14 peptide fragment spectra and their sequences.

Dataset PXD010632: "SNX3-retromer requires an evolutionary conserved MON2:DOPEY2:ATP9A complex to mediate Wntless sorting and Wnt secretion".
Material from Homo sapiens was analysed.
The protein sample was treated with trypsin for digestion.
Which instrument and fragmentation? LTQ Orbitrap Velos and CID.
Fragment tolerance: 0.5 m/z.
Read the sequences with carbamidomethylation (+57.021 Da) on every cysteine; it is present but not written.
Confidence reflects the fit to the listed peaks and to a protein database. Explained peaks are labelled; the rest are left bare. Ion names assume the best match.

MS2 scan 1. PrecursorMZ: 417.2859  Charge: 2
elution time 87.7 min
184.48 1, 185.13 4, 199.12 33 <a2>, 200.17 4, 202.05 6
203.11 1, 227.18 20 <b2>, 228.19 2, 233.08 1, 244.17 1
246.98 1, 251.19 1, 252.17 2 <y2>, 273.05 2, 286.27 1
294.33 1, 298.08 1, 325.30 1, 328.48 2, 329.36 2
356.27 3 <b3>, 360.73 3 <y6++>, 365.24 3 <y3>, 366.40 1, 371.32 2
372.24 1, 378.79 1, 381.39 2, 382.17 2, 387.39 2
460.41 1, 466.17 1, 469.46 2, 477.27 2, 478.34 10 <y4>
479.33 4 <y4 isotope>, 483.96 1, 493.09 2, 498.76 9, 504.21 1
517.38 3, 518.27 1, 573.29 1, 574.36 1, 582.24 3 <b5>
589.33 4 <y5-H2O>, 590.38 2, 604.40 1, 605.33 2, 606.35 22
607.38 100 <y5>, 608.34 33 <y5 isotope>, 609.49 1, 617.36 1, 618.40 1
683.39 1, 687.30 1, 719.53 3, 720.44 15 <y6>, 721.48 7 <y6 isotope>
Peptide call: LLELLTK(+4.03) - very high
Mass error: +0.1 ppm; Cleavages seen: 5 of 6; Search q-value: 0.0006; Residues the ladder does not order: T6-K7

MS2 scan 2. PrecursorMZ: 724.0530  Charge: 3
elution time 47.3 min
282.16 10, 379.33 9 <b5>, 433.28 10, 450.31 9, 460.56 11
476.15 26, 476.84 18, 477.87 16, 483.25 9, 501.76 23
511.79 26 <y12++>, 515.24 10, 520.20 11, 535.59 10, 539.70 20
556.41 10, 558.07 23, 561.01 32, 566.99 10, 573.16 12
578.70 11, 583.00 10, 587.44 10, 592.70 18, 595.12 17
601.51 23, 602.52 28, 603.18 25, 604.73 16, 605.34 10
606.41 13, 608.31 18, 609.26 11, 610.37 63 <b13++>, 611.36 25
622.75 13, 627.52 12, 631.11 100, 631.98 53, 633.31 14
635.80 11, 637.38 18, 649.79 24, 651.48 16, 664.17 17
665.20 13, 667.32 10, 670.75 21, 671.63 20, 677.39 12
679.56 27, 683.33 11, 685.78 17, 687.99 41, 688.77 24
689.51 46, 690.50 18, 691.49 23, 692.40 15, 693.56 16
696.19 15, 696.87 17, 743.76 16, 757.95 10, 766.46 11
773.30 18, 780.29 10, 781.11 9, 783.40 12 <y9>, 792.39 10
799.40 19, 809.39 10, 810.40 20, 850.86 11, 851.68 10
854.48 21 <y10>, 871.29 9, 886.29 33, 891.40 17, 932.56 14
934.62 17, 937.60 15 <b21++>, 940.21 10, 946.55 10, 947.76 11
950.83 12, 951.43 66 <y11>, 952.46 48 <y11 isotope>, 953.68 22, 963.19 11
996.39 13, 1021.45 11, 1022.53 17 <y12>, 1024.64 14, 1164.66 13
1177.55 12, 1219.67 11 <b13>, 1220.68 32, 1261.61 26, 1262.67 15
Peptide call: GGAGK(+8.01)LEVAQTQAPAATGGEAAAK(+8.01) - high
Mass error: +0.5 ppm; Cleavages seen: 6 of 23; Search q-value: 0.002; Species: Homo sapiens; Residues the ladder does not order: G1-K5, L6-Q12, A16-A21, A22-K24

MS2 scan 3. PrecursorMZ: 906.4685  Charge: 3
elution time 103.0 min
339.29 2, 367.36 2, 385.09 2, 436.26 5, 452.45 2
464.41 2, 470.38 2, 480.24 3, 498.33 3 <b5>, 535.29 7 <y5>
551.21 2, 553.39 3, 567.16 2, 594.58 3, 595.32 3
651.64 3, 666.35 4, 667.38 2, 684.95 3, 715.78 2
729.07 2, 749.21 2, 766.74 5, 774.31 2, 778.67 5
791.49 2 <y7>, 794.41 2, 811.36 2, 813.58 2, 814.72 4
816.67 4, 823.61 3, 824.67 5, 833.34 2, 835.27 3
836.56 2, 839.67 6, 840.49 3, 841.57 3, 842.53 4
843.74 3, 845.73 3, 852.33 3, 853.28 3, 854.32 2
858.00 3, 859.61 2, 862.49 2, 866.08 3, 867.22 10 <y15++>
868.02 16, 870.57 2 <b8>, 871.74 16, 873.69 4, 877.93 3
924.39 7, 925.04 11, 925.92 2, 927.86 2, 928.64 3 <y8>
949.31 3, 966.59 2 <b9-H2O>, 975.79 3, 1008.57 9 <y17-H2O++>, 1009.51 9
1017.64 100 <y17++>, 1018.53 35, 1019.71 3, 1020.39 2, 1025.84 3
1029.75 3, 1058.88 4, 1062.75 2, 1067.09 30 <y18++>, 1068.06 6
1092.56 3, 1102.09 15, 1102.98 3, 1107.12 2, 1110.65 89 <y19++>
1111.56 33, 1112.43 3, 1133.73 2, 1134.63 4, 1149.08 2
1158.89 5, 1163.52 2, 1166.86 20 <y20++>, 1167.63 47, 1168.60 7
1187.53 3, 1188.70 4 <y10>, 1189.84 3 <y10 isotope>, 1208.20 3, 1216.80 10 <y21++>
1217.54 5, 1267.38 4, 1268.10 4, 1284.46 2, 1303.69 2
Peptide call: LATVISVWNSDTQNPYHQQALAEK(+4.03) - very high
Mass error: +2.9 ppm; Cleavages seen: 11 of 23; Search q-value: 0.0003; Species: Homo sapiens; Residues the ladder does not order: L1-T3, S10-N14, P15-Y16, A20-K24

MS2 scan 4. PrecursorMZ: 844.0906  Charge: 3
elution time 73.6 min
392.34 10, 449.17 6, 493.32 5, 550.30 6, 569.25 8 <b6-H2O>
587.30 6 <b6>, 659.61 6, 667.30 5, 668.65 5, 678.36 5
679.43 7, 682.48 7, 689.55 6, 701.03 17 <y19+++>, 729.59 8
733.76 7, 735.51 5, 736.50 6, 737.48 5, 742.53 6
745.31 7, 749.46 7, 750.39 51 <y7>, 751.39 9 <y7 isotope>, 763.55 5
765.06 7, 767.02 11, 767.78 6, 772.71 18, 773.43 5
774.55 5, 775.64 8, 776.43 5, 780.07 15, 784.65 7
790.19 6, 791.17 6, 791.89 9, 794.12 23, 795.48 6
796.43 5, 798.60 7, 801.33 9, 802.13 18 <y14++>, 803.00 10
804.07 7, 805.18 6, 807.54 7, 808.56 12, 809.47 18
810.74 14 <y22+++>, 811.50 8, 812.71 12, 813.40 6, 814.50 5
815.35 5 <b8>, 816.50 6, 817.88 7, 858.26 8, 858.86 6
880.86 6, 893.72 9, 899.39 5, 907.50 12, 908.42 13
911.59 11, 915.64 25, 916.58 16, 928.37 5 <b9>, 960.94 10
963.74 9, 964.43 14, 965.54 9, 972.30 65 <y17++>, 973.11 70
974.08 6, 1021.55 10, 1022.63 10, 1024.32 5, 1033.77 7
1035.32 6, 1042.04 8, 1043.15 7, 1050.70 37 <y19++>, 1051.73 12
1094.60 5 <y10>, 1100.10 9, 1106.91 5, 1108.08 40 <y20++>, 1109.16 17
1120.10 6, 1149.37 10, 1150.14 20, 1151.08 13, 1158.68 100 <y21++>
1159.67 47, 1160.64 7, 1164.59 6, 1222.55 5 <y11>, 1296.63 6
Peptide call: TLTDGVLDINHEQENTPSTSGK(+8.01)R(+10.01) - very high
Mass error: +2.9 ppm; Cleavages seen: 10 of 22; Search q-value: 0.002; Species: Homo sapiens; Residues the ladder does not order: G5-V6, L7-D8, N10-E12, E14-T16, P17-R23

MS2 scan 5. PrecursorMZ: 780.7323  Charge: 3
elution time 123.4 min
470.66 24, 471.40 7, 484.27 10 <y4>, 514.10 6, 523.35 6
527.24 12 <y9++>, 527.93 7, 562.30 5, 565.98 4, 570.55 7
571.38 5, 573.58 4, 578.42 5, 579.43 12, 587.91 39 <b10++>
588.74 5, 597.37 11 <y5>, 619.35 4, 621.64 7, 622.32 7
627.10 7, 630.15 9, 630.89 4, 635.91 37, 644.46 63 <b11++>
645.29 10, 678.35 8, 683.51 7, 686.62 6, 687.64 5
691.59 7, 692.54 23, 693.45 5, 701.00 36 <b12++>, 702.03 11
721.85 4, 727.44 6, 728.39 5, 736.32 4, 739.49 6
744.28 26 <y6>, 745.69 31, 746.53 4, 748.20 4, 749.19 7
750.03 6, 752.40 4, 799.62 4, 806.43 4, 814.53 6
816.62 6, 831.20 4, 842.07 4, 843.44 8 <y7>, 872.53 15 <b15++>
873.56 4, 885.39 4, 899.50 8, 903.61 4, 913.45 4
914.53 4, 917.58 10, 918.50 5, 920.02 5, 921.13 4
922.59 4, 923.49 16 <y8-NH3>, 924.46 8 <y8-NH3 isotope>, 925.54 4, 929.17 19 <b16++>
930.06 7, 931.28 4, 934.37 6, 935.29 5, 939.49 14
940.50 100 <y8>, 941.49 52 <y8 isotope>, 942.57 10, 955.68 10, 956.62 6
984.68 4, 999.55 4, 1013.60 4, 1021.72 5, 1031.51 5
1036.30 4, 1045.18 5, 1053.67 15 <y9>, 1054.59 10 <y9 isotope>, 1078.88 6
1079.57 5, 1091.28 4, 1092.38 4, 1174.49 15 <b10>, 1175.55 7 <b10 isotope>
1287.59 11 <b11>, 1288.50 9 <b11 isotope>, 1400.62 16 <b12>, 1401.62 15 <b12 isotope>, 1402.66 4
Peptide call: NFAADHFNQEILPVFLNANR(+10.01) - very high
Mass error: +2.7 ppm; Cleavages seen: 7 of 19; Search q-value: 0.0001; Species: Homo sapiens; Residues the ladder does not order: N1-E10, N17-R20

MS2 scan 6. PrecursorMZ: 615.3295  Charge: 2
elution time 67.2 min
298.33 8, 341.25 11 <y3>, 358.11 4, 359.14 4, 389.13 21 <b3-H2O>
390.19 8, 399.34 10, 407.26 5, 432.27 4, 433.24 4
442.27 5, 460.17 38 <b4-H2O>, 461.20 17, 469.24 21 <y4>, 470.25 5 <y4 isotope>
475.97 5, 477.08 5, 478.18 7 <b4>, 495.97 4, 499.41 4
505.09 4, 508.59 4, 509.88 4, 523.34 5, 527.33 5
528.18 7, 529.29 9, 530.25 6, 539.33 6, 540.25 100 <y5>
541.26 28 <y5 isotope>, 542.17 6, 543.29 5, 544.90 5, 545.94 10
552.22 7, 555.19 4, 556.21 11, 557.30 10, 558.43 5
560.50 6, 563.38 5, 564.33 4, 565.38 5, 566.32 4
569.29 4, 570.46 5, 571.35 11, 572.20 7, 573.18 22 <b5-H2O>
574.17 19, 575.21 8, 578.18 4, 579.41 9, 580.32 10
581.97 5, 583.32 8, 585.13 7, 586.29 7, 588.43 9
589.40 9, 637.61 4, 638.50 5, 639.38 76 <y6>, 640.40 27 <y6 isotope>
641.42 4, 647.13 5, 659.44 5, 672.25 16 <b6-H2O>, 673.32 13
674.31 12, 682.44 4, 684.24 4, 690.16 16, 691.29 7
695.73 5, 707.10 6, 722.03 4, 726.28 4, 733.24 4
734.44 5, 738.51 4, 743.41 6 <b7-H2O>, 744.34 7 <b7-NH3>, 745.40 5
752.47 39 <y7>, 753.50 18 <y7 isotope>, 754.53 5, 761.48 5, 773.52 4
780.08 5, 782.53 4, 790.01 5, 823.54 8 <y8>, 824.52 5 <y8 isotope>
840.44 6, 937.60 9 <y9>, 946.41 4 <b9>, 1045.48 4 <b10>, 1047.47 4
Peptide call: EYNALVAQGVR(+10.01) - very high
Mass error: +0.4 ppm; Cleavages seen: 9 of 10; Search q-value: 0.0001; Species: Homo sapiens; Residues the ladder does not order: E1-Y2

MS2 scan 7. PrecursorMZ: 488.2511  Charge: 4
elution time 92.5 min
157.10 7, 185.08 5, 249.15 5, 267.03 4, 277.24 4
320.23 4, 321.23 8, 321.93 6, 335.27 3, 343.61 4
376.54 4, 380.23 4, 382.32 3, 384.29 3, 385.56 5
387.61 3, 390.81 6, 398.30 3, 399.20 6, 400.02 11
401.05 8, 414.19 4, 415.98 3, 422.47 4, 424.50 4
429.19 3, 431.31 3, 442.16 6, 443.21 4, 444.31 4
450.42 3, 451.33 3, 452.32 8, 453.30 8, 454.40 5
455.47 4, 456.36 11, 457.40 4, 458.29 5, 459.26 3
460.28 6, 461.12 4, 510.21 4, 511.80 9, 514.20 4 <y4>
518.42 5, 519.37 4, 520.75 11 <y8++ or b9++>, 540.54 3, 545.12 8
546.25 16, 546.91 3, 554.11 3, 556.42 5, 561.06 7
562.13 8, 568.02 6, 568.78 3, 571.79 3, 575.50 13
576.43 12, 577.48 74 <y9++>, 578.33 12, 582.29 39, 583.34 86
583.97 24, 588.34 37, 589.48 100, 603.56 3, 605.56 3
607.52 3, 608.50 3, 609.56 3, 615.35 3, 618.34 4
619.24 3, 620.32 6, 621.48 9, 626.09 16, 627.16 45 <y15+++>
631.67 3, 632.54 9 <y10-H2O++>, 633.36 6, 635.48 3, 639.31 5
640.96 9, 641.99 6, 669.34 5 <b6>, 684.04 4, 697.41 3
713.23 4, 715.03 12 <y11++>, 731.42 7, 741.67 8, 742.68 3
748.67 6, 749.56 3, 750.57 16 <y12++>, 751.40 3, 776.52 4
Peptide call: ALEHAFQLEHIM(+15.99)DLTR(+10.01) - very high
Mass error: +2.5 ppm; Cleavages seen: 6 of 15; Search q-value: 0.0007; Species: Homo sapiens; Residues the ladder does not order: L2-H4, L8-M12, D13-R16

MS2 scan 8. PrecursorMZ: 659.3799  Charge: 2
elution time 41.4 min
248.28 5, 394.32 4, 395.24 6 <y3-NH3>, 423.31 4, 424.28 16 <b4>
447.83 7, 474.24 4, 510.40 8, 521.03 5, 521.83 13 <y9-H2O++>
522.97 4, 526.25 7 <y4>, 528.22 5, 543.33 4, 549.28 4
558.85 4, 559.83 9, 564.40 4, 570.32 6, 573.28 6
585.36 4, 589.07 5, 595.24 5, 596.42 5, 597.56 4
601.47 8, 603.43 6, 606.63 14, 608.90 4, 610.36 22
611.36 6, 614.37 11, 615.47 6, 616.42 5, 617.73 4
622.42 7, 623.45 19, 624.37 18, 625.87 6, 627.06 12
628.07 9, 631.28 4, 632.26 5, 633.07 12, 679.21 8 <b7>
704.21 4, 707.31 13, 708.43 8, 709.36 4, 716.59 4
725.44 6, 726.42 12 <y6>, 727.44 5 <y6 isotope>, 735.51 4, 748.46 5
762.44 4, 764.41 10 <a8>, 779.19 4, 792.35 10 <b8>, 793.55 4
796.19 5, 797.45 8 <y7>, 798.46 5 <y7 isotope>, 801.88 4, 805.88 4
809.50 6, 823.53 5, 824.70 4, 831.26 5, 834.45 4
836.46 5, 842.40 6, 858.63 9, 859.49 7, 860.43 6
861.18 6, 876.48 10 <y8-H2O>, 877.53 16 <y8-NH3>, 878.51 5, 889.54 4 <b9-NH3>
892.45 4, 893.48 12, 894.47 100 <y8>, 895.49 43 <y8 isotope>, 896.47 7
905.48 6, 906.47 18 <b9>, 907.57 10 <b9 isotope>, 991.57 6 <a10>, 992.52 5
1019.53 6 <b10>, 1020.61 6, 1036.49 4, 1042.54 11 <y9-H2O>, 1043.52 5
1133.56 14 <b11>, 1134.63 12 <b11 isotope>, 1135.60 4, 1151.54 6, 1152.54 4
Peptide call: SAVR(+10.01)PASLNLNR(+10.01) - very high
Mass error: +1.9 ppm; Cleavages seen: 8 of 11; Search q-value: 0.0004; Species: Homo sapiens; Residues the ladder does not order: S1-R4

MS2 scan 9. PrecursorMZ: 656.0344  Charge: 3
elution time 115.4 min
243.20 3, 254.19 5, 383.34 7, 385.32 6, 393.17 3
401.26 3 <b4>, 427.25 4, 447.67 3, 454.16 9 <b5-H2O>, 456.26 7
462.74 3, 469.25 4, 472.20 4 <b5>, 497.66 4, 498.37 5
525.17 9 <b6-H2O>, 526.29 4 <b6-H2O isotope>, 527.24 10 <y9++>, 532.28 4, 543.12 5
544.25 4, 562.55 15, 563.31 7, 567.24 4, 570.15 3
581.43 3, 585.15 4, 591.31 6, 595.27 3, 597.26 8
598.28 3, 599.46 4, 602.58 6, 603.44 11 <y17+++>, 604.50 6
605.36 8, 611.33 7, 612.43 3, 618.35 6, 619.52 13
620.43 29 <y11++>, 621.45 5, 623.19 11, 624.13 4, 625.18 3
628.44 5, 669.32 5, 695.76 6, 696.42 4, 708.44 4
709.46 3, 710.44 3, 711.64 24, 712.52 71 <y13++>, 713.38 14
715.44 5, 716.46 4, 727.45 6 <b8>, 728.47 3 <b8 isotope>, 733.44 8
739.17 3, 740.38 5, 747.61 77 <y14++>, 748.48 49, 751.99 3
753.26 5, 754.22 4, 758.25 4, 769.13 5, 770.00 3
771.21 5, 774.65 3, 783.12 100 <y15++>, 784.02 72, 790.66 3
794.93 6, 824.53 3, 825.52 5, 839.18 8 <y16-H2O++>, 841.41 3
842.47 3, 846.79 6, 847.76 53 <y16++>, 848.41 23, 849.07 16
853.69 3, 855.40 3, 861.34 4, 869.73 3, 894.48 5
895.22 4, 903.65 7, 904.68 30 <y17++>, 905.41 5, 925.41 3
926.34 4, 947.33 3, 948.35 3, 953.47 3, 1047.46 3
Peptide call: ASLEAAIADAEQR(+6.02)GELAIK(+4.03) - very high
Mass error: +1.9 ppm; Cleavages seen: 7 of 18; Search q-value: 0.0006; Species: Homo sapiens; Residues the ladder does not order: A1-S2, I7-A8, D9-A10, E11-K19

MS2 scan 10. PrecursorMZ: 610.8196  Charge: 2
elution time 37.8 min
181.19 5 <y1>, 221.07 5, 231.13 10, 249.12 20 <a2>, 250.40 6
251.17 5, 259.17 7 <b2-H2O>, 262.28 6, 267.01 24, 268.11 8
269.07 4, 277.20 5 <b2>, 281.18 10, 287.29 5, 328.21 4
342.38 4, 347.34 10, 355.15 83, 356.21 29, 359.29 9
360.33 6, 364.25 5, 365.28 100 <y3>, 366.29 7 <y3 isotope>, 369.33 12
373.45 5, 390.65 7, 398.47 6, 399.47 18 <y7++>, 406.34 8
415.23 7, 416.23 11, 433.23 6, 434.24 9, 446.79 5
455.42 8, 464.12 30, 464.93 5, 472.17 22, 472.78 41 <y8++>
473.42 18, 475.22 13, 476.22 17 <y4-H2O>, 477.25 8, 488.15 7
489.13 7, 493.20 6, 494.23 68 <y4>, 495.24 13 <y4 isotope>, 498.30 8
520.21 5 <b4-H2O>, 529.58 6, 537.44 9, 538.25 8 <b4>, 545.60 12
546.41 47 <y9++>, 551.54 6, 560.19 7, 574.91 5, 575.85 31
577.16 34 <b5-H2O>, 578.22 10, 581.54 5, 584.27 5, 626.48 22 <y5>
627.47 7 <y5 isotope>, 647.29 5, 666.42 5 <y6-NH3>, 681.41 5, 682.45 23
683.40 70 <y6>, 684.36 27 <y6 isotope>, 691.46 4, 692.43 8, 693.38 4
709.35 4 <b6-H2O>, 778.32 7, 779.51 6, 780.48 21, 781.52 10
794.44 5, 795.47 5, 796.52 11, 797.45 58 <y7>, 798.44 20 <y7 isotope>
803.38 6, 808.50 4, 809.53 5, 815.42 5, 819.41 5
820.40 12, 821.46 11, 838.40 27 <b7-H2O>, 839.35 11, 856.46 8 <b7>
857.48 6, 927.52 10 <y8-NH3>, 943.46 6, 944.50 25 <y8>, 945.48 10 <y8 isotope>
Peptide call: EFFNGK(+4.03)EPSR(+6.02) - very high
Mass error: +1.3 ppm; Cleavages seen: 8 of 9; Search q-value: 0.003; Species: Homo sapiens; Residues the ladder does not order: P8-S9

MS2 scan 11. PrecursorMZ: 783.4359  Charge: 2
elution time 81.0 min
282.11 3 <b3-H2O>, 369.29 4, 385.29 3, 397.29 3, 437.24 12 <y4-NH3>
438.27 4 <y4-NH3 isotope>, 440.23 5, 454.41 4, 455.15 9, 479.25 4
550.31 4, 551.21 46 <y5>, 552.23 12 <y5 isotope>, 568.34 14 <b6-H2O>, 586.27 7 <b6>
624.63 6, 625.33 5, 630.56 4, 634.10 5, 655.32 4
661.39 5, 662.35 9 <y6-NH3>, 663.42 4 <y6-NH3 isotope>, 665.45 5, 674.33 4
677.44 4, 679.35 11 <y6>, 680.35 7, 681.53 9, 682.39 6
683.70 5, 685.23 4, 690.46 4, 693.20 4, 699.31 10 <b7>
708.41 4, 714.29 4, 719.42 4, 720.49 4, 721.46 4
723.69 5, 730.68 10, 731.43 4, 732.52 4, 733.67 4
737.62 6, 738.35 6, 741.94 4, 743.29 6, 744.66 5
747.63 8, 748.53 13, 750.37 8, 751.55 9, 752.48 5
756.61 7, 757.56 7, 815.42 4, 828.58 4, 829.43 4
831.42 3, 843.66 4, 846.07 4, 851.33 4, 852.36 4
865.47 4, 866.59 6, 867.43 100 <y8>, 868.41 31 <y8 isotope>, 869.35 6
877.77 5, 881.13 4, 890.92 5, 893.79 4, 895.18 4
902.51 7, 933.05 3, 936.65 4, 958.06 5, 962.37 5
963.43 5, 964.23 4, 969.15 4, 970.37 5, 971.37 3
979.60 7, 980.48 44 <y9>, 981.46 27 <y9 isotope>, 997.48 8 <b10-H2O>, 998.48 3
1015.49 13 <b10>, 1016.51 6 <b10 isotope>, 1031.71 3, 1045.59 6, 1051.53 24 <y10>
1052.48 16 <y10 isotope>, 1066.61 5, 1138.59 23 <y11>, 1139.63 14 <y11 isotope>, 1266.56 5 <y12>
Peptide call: LSVQSAISTQPEAVK(+8.01) - very high
Mass error: +1.3 ppm; Cleavages seen: 7 of 14; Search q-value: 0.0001; Species: Homo sapiens; Residues the ladder does not order: L1-V3, S8-T9, P11-K15

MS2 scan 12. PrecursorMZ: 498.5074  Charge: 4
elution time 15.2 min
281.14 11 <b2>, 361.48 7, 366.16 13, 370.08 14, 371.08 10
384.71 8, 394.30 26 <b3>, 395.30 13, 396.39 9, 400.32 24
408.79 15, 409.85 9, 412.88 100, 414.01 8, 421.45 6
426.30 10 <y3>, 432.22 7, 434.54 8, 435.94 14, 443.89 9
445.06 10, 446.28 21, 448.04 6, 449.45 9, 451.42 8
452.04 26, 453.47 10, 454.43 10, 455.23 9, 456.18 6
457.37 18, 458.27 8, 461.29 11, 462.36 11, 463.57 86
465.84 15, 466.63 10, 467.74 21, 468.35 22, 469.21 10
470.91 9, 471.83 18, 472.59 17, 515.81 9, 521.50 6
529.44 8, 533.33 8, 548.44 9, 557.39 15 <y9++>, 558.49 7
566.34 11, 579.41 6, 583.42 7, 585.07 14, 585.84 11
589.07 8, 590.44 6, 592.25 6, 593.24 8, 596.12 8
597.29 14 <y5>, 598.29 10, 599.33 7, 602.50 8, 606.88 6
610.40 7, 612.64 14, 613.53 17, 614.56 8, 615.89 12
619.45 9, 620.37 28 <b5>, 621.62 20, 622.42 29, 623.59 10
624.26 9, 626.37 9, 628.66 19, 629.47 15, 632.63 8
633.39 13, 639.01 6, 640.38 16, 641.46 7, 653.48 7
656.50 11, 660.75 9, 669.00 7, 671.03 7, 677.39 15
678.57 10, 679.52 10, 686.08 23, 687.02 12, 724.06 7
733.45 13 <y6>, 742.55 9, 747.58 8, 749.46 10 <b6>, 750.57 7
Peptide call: NR(+10.01)LPEEEENHK(+8.01)GNLQR(+10.01) - very high
Mass error: +1.5 ppm; Cleavages seen: 8 of 15; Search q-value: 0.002; Species: Homo sapiens; Residues the ladder does not order: N1-R2, P4-E5, E8-H10, G12-N13, L14-R16

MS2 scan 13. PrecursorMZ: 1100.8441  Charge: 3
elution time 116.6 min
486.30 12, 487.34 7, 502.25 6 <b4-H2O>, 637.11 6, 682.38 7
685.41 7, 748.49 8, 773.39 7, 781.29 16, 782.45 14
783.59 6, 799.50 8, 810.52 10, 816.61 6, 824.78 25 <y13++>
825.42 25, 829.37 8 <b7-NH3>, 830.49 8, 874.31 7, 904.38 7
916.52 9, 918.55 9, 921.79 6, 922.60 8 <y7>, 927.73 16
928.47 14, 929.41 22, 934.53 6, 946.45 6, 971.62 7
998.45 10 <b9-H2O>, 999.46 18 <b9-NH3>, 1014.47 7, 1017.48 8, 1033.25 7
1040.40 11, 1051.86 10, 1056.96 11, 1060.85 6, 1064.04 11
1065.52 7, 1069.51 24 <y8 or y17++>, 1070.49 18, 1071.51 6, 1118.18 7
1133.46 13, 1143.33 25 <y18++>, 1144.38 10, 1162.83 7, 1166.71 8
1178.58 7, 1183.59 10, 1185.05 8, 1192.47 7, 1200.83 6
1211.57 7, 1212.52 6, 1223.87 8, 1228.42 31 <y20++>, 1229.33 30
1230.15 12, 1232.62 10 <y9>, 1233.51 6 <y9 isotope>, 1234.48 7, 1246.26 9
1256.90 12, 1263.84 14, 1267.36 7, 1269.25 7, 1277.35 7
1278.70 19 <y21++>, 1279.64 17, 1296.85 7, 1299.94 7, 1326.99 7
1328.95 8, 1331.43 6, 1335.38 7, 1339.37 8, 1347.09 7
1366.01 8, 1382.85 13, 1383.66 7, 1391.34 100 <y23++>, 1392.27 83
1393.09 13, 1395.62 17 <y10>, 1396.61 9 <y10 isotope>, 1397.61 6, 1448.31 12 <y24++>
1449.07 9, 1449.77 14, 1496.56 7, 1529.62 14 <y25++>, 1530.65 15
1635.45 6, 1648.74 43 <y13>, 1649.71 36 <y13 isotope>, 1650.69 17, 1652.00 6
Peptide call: QNYNPQTGIFTCEVPGVYYFAYHVHCK(+8.01) - high
Mass error: +1.7 ppm; Cleavages seen: 10 of 26; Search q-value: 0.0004; Species: Homo sapiens; Residues the ladder does not order: Q1-N2, P5-Q6, G8-I9, F10-V14, P15-V17, Y19-F20, A21-K27

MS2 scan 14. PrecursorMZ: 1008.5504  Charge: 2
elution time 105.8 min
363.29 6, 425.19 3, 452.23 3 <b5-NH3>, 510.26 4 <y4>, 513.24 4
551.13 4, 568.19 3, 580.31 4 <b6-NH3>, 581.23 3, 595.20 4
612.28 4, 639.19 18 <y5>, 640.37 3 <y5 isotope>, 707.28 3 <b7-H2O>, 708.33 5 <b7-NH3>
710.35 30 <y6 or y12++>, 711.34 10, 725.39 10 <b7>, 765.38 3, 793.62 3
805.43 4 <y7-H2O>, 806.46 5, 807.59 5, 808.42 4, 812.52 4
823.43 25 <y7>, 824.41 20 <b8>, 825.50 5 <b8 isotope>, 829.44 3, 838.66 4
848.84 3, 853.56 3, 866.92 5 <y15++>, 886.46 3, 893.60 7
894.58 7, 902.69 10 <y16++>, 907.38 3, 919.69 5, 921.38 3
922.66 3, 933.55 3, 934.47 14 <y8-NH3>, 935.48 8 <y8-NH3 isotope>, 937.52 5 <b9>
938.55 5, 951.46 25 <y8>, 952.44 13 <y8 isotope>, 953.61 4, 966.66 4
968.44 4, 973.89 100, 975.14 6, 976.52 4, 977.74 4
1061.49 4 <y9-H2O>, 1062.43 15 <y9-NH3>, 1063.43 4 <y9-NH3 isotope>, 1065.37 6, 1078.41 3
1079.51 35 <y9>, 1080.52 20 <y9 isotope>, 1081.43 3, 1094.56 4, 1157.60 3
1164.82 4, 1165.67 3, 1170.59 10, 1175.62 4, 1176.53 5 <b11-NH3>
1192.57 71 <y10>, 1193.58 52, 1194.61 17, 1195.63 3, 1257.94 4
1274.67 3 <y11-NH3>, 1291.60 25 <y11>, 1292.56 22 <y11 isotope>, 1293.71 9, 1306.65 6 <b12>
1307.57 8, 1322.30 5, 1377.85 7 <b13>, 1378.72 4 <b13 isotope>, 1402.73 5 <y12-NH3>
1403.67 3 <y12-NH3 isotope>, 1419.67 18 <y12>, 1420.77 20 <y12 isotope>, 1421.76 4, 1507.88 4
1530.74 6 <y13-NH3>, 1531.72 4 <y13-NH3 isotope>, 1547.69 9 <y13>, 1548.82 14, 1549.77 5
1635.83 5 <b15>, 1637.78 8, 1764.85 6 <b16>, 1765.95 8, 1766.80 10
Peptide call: LVAGQQQVLQQLAEEEPK(+8.01) - very high
Mass error: +4.2 ppm; Cleavages seen: 14 of 17; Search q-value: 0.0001; Species: Homo sapiens; Residues the ladder does not order: L1-V2, G4-Q5, P17-K18